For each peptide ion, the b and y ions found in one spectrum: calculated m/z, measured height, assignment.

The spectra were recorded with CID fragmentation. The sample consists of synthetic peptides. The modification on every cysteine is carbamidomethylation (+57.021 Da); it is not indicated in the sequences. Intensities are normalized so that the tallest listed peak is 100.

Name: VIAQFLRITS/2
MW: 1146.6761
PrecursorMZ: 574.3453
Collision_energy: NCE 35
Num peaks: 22
207.098 10 y2
213.160 11 b2
284.197 6 b3
320.182 5 y3
412.255 6 b4
414.758 19 b7++
432.751 3 y7++
468.269 12 y8++
471.300 23 b8++
476.283 24 y4
521.824 100 b9++
524.811 3 y9++
559.324 14 b5
589.367 19 y5
672.408 14 b6
736.435 25 y6
828.509 33 b7
864.494 13 y7
935.531 43 y8
941.593 51 b8
1042.641 3 b9
1048.615 1 y9

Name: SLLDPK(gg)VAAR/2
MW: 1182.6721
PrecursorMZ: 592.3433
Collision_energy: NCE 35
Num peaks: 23
175.119 2 y1
201.123 19 b2
246.156 5 y2
314.207 12 b3
317.193 10 y3
329.703 2 y5++
378.230 100 y6++
416.262 8 y4
429.234 28 b4
435.743 22 y7++
469.769 3 b8++
492.285 63 y8++
505.287 1 b9++
526.287 5 b5
548.827 7 y9++
658.399 5 y5
755.452 88 y6
768.425 4 b6
867.493 8 b7
870.479 57 y7
938.531 5 b8
983.563 15 y8
1009.568 4 b9

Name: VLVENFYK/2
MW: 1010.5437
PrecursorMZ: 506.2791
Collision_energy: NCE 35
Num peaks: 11
213.160 29 b2
310.176 2 y2
312.228 4 b3
400.203 7 y6++
441.271 2 b4
457.245 5 y3
571.287 5 y4
700.330 21 y5
799.398 100 y6
865.445 2 b7
912.483 5 y7

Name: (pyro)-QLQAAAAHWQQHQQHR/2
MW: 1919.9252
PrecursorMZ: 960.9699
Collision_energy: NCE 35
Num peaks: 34
312.178 5 y2
353.182 33 b3
424.219 37 b4
440.236 10 y3
495.256 43 b5
566.293 40 b6
568.295 22 y4
574.279 5 y8++
637.330 14 b7
642.808 31 y9++
678.327 24 y10++
705.354 49 y5
713.845 24 y11++
741.355 3 b13++
749.364 19 y12++
774.389 38 b8
784.883 16 y13++
805.385 4 b14++
833.413 36 y6
848.912 3 y14++
873.914 4 b15++
961.471 2 y7
1088.527 25 b10
1147.550 100 y8
1216.586 24 b11
1284.609 57 y9
1353.645 16 b12
1355.646 29 y10
1426.684 15 y11
1481.703 17 b13
1497.721 4 y12
1568.758 1 y13
1609.762 11 b14
1746.821 18 b15